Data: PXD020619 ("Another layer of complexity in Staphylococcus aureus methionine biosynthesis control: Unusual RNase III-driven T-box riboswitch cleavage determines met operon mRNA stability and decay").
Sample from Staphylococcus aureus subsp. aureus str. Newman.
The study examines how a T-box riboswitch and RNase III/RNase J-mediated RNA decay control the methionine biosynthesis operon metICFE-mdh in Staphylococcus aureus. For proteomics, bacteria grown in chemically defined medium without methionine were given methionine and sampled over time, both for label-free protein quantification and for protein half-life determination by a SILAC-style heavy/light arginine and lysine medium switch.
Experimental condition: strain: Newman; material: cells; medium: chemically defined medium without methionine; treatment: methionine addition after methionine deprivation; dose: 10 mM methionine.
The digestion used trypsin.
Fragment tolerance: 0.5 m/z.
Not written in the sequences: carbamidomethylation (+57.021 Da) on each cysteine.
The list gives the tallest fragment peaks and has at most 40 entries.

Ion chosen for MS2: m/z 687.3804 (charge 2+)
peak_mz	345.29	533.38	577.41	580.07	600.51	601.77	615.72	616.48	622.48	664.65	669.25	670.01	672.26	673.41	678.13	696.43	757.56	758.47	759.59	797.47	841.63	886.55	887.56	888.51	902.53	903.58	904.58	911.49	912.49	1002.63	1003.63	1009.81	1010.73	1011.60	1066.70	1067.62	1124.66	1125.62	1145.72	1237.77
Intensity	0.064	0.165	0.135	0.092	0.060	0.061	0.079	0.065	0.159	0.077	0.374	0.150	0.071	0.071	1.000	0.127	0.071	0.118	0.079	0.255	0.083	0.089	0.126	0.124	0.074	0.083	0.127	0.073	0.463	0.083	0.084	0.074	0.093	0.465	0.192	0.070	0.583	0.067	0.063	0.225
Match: K(+8.01)IIVDTYGGYAR(+10.01)
Estimated confidence: 0.99
Modifications: a heavy SILAC label on K1 and a heavy SILAC label on R12
Formula: C50[13C]12H98N10[15N]6O18
Share of listed intensity explained: 56%
Bonds covered: 7 of 11
Precursor neutral mass: 1372.746 Da
Order not fixed by the main ion series: G8-R12
Annotated peaks: 345.29 is b3-H2O+, 533.38 is y5+, 577.41 is b5+, 678.13 is precursor-H2O++, 696.43 is y6+, 797.47 is y7+, 841.63 is b7+, 912.49 is y8+, 1011.60 is y9+, 1124.66 is y10+, 1125.62 is y10+ M+1, 1237.77 is y11+